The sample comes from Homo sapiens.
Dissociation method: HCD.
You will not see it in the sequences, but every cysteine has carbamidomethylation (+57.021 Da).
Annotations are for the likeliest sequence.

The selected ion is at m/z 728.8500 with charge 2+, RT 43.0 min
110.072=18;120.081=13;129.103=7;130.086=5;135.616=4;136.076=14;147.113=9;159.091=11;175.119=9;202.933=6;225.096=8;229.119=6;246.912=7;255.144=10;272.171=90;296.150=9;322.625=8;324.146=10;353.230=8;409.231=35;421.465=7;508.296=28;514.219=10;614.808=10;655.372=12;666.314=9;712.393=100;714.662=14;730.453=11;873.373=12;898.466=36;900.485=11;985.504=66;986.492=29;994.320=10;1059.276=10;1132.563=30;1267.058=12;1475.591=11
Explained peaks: [(175.119, "y1"), (272.171, "y2"), (409.231, "y3"), (508.296, "y4"), (655.372, "y5"), (712.393, "y6"), (898.466, "y7"), (985.504, "y8"), (614.808, "y10^2+"), (229.119, "b2"), (255.144, "y2-NH3"), (110.072, "imm. H"), (120.081, "imm. F"), (159.091, "imm. W")]
First choice: LDNESWGFVHPR - secure
Formula: C66H93N19O19
Intensity explained: 62%
Cleavages seen: 9 of 11
Order not fixed by the main ion series: L1-D2, N3-E4